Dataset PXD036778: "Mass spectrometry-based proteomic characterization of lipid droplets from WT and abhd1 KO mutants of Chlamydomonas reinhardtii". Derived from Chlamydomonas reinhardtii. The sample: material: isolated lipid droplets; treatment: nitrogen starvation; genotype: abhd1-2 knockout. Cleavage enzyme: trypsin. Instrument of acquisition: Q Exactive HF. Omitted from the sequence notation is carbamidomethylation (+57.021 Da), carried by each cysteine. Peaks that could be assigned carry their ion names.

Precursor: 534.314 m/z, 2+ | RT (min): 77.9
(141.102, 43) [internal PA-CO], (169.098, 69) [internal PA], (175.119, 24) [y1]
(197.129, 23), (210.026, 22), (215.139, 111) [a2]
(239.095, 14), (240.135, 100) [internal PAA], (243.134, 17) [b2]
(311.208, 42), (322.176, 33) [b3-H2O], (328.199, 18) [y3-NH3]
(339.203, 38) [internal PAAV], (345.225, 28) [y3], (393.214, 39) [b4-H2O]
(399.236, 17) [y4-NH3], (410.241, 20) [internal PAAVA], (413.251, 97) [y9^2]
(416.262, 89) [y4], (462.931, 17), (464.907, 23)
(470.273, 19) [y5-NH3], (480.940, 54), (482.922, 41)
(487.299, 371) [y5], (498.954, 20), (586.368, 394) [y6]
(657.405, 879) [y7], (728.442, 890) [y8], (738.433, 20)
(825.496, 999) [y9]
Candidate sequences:
* ELPAAVAAGLR (confidence 99%)
Elemental formula: C47H82N14O14; Monoisotopic mass: 1066.6135 Da; Precursor neutral mass: 1066.613 Da